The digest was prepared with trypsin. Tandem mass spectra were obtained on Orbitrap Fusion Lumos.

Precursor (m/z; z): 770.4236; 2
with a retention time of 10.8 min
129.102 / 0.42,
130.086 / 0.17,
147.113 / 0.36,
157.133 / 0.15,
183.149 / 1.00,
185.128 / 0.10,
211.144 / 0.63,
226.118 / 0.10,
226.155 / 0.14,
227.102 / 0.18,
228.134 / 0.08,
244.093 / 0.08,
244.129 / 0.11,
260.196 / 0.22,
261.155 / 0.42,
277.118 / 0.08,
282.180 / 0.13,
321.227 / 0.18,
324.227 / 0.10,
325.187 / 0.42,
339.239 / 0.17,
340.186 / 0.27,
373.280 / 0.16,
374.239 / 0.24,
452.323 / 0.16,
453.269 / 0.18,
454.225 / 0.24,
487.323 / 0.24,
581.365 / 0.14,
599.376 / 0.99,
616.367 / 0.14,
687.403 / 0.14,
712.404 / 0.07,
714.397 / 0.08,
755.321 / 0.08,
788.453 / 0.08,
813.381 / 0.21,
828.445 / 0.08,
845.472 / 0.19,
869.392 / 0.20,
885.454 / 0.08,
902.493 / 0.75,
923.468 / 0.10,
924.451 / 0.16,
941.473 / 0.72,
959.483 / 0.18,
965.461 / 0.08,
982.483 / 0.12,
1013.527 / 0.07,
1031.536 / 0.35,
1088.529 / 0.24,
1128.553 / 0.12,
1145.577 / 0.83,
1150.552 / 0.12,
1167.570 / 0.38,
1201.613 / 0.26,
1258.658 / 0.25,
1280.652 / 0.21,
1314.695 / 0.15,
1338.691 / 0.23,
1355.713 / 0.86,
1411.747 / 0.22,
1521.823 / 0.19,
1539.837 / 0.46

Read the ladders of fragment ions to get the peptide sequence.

Precursor at m/z 770.4236 and 2+, hence neutral mass 1538.833 Da.

y series, C-terminal residue first, counted from water plus a proton (19.018):
y1 147.113: +128.095 = K
y2 260.196: +113.083 = L/I
y3 373.280: +113.084 = L/I
y5 599.376: +226.096 = tentatively E + P, order unknown
y6 714.397: +115.021 = D
y7 828.445: +114.048 = N
y8 959.483: +131.038 = M
y9 1088.529: +129.046 = E
y10 1201.613: +113.084 = L/I
y11 1314.695: +113.082 = L/I
y12 1411.747: +97.052 = P
Last y ion to MH+: 128.09 = K

Beginning at a proton (1.007), read the b ions from the N-terminus:
b2 226.155: +225.148 = tentatively K + P, order unknown
b3 339.239: +113.084 = L/I
b4 452.323: +113.084 = L/I
b5 581.365: +129.042 = E
b6 712.404: +131.039 = M
b8 941.473: +229.069 = tentatively D + N, order unknown
b10 1167.570: +226.097 = tentatively E + P, order unknown
b11 1280.652: +113.082 = L/I
How far from the last b ion to MH+ minus water? 241.18 = tentatively K + L/I, order unknown

These singly charged ions give only part of the sequence: KPLLEMND(226.097 Da)LLK. Any L could be I.

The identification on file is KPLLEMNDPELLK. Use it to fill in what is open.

The gap of 226.097 is PE, calculated 226.095.
Whole peptide: calculated 1538.838 Da, measured 1538.833.

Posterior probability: 99%
Interpreted peaks: 147.113: y1, 260.196: y2, 373.280: y3, 599.376: y5, 714.397: y6, 828.445: y7, 959.483: y8, 1088.529: y9, 1201.613: y10, 1314.695: y11, 1411.747: y12, 226.155: b2, 339.239: b3, 452.323: b4, 581.365: b5, 712.404: b6, 941.473: b8, 1167.570: b10, 1280.652: b11, 129.102: y1-H2O, 130.086: y1-NH3, 321.227: b3-H2O, 923.468: b8-H2O, 924.451: b8-NH3, 1150.552: b10-NH3, 1539.837: prec, 324.227: int PLL, 340.186: int PEL, 453.269: int PLLE